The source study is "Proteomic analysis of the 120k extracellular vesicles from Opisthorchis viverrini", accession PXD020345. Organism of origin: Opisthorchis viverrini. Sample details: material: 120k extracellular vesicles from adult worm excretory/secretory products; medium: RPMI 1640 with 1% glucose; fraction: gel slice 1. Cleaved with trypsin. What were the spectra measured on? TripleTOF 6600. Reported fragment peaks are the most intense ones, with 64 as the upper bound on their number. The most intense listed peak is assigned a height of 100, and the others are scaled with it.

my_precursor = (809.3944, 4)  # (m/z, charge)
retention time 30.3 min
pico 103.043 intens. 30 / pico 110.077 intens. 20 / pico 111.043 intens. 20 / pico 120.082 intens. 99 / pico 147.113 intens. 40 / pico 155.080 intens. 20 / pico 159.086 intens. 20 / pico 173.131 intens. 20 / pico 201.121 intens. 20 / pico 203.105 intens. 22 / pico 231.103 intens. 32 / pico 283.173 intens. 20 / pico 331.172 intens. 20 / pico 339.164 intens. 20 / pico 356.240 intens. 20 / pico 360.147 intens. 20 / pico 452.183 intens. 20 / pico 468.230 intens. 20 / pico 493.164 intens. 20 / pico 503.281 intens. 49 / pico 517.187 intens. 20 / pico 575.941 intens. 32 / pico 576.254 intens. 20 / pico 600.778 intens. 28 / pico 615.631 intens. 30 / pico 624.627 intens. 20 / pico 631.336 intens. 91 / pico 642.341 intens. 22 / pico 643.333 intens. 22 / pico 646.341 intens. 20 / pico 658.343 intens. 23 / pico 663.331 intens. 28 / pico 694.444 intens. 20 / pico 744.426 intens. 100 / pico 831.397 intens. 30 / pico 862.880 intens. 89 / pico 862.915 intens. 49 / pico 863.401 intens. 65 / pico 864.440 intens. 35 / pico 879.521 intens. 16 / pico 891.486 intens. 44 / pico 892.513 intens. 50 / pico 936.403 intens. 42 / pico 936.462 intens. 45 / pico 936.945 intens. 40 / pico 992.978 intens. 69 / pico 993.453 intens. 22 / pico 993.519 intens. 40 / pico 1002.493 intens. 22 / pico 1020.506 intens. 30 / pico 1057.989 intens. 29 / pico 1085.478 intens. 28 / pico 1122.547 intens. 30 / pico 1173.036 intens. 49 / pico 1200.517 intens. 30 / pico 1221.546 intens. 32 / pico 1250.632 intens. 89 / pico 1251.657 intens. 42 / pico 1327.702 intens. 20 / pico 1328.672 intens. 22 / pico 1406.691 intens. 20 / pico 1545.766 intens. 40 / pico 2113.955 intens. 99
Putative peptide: M[Oxidation]HHIAGEHRDPALQDFIETEFLQEQVK
How sure: 90%
Modifications: oxidation on M1; Calculated mass: 3233.5564 Da; Mass error: -2.4 ppm; Explained intensity: 38%; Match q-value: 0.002; Observed mass: 3233.548 Da; Residues the ladder does not order: M1-D10, P11-D15, T19-E20, E24-V26
Peaks accounted for: 120.08 is immonium F | 147.11 is y1 | 503.28 is y4 | 600.78 is b10++ | 624.63 is b16+++ | 631.34 is y5 | 744.43 is y6 | 862.92 is b15++ | 891.49 is y7 | 992.98 is b17++ | 1200.52 is b10 | 1250.63 is y10 | 1545.77 is b14-CH4SO | 2113.96 is b18